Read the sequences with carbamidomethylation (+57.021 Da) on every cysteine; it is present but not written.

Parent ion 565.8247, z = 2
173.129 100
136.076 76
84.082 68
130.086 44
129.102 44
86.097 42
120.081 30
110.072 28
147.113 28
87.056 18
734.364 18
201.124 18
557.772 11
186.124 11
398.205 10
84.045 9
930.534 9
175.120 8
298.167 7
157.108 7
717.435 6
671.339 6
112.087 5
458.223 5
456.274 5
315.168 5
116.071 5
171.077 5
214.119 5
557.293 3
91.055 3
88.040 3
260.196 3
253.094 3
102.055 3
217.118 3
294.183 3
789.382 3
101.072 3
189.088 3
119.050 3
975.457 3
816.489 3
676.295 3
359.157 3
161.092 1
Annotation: y_1 +K 147.113, y_2 +I 260.196, y_7 816.489, y_8 +N 930.534, b_2 +SL 201.124, b_3 +N 315.168, y_1-H2O 129.102, y_1-NH3 130.086, a_2 173.129, internal DDK 359.157, internal VDDK 458.223, immonium K-NH3 84.082, immonium L/I 86.097, immonium N 87.056, immonium D 88.040
Proposed peptide: SLNVDDKVIK, 0.90
Calculated mass: 1129.6343 Da
Precursor error: +0.5 ppm
Matched intensity: 58%
Backbone bonds with an ion: 4 of 9
Observed mass: 1129.635 Da
Stretches of unproven order: S1-L2, V4-V8

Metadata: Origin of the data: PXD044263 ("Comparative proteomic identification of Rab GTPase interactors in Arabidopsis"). This one is from Arabidopsis thaliana. Experimental condition: strain: Col-0; material: roots; treatment: naphthyl acetic acid; dose: 5 µM; time: 3 days after treatment (17 days growth); medium: 0.3x Murashige and Skoog, 1% sucrose, liquid; extract: anti-GFP co-immunoprecipitation of crosslinked microsomes. Digestion protease: trypsin. Acquisition instrument: Q Exactive.